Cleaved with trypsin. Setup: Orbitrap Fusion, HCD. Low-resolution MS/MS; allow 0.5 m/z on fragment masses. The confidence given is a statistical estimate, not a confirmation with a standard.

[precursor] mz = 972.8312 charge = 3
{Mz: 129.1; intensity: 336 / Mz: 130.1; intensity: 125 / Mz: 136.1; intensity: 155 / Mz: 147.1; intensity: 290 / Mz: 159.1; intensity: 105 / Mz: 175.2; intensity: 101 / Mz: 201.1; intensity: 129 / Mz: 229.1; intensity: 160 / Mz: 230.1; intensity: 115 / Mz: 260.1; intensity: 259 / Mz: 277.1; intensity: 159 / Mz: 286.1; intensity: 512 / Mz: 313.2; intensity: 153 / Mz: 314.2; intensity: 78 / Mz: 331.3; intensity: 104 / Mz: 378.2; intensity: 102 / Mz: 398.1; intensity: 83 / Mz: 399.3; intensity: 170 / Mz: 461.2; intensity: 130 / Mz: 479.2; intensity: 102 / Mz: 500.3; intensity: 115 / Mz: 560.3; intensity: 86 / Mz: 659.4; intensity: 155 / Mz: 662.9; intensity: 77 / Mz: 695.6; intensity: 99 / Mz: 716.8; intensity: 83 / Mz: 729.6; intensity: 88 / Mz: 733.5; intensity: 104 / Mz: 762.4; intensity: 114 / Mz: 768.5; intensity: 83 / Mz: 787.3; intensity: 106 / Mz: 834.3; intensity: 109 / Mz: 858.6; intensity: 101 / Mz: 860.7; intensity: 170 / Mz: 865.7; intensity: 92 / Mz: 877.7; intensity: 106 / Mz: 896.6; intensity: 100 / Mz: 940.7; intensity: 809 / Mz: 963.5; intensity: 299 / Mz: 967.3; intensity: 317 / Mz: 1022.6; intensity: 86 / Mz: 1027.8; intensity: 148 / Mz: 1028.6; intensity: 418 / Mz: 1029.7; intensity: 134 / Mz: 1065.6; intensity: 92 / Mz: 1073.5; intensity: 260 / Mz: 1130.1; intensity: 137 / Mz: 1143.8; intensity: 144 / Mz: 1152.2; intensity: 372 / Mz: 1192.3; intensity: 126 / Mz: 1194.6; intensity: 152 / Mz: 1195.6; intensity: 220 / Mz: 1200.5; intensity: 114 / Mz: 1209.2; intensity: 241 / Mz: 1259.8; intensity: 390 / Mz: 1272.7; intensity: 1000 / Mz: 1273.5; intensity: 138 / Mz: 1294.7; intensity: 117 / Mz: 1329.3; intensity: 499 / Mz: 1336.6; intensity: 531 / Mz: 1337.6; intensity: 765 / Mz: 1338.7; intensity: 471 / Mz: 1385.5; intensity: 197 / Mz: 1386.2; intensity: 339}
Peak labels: 147.1 is y1+ +K, 260.1 is y2+ +L, 787.3 is y7+, 860.7 is y14++, 1152.2 is y19++, 768.5 is y19+++, 1209.2 is y20++ +N, 1259.8 is y21++ +T, 229.1 is b2+ +[Formyl]-SL, 286.1 is b3+ +G, 399.3 is b4+ +I, 500.3 is b5+ +T, 1065.6 is b18++, 1272.7 is b22++, 1329.3 is b23++ +I, 1386.2 is b24++ +L, 129.1 is y1-H2O+, 201.1 is a2+, 136.1 is immonium Y
Possible peptides:
1) [Formyl]-SLGITNPEEIDRYSLRQEANNDILK	moderate
Measured neutral mass: 2915.472 Da